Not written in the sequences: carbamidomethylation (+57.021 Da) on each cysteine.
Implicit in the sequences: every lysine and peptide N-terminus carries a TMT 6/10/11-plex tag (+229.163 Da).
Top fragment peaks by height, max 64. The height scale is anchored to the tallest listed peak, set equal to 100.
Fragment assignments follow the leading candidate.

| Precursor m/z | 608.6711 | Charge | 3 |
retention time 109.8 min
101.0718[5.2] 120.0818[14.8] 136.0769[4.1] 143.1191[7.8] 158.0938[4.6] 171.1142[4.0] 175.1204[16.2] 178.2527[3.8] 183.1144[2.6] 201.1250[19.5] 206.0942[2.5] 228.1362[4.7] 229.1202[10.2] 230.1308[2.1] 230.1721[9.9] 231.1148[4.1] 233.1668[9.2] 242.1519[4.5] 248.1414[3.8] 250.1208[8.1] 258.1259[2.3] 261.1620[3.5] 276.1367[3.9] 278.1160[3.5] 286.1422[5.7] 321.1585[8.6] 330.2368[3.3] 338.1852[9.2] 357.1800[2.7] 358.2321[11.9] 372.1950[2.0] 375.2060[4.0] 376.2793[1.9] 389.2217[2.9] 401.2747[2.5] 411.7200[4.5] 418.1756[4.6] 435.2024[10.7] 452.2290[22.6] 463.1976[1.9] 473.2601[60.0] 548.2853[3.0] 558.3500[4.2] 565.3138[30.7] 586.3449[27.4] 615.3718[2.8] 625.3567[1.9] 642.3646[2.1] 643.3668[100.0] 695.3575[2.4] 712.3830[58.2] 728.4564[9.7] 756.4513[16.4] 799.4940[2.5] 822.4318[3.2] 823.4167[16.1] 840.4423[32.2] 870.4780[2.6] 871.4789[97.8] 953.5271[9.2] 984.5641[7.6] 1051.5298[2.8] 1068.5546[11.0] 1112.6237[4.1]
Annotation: 643.3668 b4 | 871.4789 b6 | 473.2601 b2 | 712.3830 y5 | 840.4423 y6 | 565.3138 y4 | 586.3449 b3 | 452.2290 y3 | 201.1250 int(DL-CO) | 756.4513 b5 | 175.1204 y1 | 823.4167 y6-NH3 | 120.0818 imm. F | 358.2321 b1 | 1068.5546 y8 | 435.2024 y3-NH3 | 229.1202 int(DL) | 230.1721 cleaved tag | 728.4564 a5 | 953.5271 y7 | 233.1668 int(FI-CO) | 338.1852 y2 | 321.1585 y2-NH3 | 250.1208 int(NY-CO) | 143.1191 int(LG-CO) | 984.5641 b7 | 286.1422 int(DLG) | 101.0718 imm. Q | 228.1362 int(IN) | 158.0938 y1-NH3 | 242.1519 int(LQ) | 558.3500 a3 | 1112.6237 b8 | 136.0769 imm. Y | 171.1142 int(LG) | 375.2060 int(FIN) | 276.1367 int(QF) | 248.1414 int(QF-CO) | 278.1160 int(NY) | 261.1620 int(FI) | 330.2368 a1 | 548.2853 y4-NH3 | 389.2217 int(LQF) | 615.3718 a4 | 1051.5298 y8-NH3 | 357.1800 int(DLQ) | 695.3575 y5-NH3 | 625.3567 b4-H2O
Top hit: QDLGIDLQFINYR (near certain)
Chemical formula: C80[13C]4H131N20[15N]O24
Calculated monoisotopic mass: 1822.9780 Da
Error: +7.4 ppm
Bonds covered: 12 of 12
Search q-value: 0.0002

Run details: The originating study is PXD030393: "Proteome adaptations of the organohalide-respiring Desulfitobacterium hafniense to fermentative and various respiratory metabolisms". The sample was prepared from Desulfitobacterium hafniense DCB-2. Sample details: strain: DCB-2; material: cells; extract: OFF-Gel peptide fraction; fraction: 01. Digestion: trypsin. Acquired on Orbitrap Fusion Lumos with HCD.